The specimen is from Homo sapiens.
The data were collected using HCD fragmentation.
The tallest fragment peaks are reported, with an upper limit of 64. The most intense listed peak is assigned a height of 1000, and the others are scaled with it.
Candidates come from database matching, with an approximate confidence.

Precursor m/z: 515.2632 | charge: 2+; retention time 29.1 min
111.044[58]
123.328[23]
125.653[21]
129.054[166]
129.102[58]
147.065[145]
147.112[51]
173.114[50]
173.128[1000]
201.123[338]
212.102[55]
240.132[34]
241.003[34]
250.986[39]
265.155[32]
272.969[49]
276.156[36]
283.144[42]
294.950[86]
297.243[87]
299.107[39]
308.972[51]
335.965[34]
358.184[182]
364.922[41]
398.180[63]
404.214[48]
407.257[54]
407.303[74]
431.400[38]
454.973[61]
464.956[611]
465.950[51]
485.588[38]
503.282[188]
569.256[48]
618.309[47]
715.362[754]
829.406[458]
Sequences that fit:
* SLNPDVQEK - 0.99
Mods: none; Chemical formula: C43H72N12O17; Monoisotopic mass: 1028.5138 Da; Intensity explained: 62%; Backbone bonds with an ion: 7 of 8
Peak assignments:
111.044[58] "unassigned"
123.328[23] "unassigned"
125.653[21] "unassigned"
129.054[166] "unassigned"
129.102[58] "y(1)-18"
147.065[145] "unassigned"
147.112[51] "y(1)"
173.114[50] "unassigned"
173.128[1000] "a(2)"
201.123[338] "b(2)"
212.102[55] "internal NP"
240.132[34] "unassigned"
241.003[34] "unassigned"
250.986[39] "unassigned"
265.155[32] "unassigned"
272.969[49] "unassigned"
276.156[36] "y(2)"
283.144[42] "unassigned"
294.950[86] "unassigned"
297.243[87] "unassigned"
299.107[39] "unassigned"
308.972[51] "unassigned"
335.965[34] "unassigned"
358.184[182] "y(6)^2+"
364.922[41] "unassigned"
398.180[63] "unassigned"
404.214[48] "y(3)"
407.257[54] "unassigned"
407.303[74] "unassigned"
431.400[38] "unassigned"
454.973[61] "unassigned"
464.956[611] "unassigned"
465.950[51] "unassigned"
485.588[38] "unassigned"
503.282[188] "y(4)"
569.256[48] "internal PDVQE"
618.309[47] "y(5)"
715.362[754] "y(6)"
829.406[458] "y(7)"